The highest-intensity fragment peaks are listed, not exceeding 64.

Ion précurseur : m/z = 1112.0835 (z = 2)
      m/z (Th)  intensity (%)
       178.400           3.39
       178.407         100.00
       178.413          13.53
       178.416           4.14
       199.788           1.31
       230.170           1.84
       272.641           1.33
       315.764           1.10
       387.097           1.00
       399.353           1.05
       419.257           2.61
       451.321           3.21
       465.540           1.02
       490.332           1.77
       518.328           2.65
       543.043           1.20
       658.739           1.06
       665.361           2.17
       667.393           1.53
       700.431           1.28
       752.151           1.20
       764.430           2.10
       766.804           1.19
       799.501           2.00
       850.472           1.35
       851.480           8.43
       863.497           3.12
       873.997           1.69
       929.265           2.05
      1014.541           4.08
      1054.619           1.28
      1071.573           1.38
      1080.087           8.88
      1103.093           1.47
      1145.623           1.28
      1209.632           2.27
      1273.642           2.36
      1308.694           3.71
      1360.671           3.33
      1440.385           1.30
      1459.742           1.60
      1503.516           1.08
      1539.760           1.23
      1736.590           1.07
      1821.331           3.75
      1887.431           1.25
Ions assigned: 451.32 y1; 667.39 y3; 851.48 y5; 1014.54 y6; 1273.64 y8; 1360.67 y9; 1459.74 y10; 419.26 b1; 518.33 b2; 665.36 b3; 764.43 b4; 863.50 b5; 1209.63 b8; 700.43 b4-CH4SO; 799.50 b5-CH4SO; 1145.62 b8-CH4SO; 1308.69 b9-CH4SO; 1539.76 b11-NH3; 490.33 a2; 1080.09 precursor-CH4SO(2+)
Candidates, best first:
* (+304.21)-NVM(+15.99)VVSC(+57.02)VYPSSEK(+304.21) (prob. 0.99)
Mods: a TMTpro tag on the N-terminus, oxidation on M3, carbamidomethylation on C7 and a TMTpro tag on K14 | Calculated mass: 2222.1572 Da | Precursor error: -2.1 ppm | Matched intensity: 28% | Cleavages seen: 10 of 13 | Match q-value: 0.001 | Protein: Serine/threonine-protein phosphatase 4 regulatory subunit 2 (PPP4R2, Q9NY27) | Order taken from the database: C7-V8, P10-S11, S12-E13

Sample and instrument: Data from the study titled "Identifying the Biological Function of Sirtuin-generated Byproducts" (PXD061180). This one is from Homo sapiens. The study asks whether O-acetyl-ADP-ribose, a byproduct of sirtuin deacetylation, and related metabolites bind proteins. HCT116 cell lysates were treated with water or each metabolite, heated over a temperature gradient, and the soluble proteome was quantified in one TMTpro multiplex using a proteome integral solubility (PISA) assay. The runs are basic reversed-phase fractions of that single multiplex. Sample details: strain: HCT116; material: cell lysate; extract: soluble fraction after 48-58 °C heat gradient; multiplexed treatments: water control, O-acetyl-ADP-ribose, ADP-ribose, nicotinamide, NAD, AMP (1 mM each). Proteolysis: trypsin. How were the spectra acquired? On Orbitrap Fusion Lumos, using HCD.